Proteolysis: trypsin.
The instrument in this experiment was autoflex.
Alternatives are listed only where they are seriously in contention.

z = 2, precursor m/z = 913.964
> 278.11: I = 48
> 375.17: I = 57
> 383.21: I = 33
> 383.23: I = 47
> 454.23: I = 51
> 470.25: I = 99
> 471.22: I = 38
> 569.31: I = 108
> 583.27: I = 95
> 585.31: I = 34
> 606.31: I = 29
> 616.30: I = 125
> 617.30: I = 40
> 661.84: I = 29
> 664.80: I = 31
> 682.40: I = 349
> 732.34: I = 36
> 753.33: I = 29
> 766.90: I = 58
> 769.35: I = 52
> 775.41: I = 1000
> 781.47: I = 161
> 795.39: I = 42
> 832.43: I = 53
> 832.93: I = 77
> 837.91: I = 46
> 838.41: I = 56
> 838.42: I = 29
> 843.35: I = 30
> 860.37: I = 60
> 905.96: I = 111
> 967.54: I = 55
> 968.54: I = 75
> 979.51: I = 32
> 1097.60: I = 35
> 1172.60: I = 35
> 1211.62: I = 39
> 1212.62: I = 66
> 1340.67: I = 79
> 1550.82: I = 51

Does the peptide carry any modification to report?
No, there is none to report.

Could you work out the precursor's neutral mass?
Result 1825.913 Da; calc: (m/z − 1.00728) × 2.

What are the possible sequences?
YNPLQDEWVLVSAHR 99%

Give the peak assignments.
[(383.21, "y(3)"), (470.25, "y(4)"), (569.31, "y(5)"), (682.40, "y(6)"), (781.47, "y(7)"), (967.54, "y(8)"), (1211.62, "y(10)"), (606.31, "y(10)^2"), (775.41, "y(13)^2"), (832.43, "y(14)^2"), (278.11, "b(2)"), (375.17, "b(3)"), (616.30, "b(5)"), (860.37, "b(7)"), (766.90, "y(13)-NH3^2"), (471.22, "b(4)-NH3"), (843.35, "b(7)-NH3"), (1340.67, "b(11)-NH3"), (454.23, "int PLQD"), (583.27, "int PLQDE"), (769.35, "int PLQDEW"), (832.93, "y(14)^2 13C")]